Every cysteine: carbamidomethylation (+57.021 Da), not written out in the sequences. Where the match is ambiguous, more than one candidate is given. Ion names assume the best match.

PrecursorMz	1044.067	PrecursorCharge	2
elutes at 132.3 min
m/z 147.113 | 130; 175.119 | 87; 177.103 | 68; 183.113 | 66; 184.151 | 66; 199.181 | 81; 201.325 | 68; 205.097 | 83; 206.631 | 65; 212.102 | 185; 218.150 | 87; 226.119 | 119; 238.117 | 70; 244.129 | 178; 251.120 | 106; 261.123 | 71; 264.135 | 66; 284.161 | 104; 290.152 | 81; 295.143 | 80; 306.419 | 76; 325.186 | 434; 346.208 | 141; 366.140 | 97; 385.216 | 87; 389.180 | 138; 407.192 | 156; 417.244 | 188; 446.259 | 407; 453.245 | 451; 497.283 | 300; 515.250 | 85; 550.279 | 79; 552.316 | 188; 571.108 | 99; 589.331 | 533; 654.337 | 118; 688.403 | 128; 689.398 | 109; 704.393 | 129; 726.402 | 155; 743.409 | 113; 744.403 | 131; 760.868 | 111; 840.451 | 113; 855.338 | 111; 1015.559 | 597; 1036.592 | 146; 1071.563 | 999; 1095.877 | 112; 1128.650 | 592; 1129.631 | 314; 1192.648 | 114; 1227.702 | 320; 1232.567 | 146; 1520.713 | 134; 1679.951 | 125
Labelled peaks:
y1: 147.11
int. PN: 212.10
y2: 218.15
b2-H2O: 226.12
b2: 244.13
int. YP: 261.12
int. PNL: 325.19
y3: 346.21
b3-H2O: 389.18
b3: 407.19
y4: 417.24
int. PNLQ: 453.25
int. PNLQV: 552.32
y6: 589.33
y7: 688.40
y15-NH3²⁺: 726.40
y11: 1015.56
b9: 1071.56
y12: 1128.65
y13: 1227.70
y17: 1679.95
Peptide call: DKYPNLQVIGGNVVTAAQAK via the M+1 peak
Estimated confidence: high, 90%
Competing matches: none
Theoretical neutral mass: 2085.1219 Da; Explained intensity: 58%; Taxon: Homo sapiens

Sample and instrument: The sample was sourced from Homo sapiens. Conditions of this sample: material: colon mucosa biopsy; clinical group: rheumatoid arthritis, gastrointestinal healthy; method: label-free LC-MS/MS, Q Exactive Plus, positive DDA. The protein sample was treated with trypsin for digestion. Precursors were fragmented using HCD.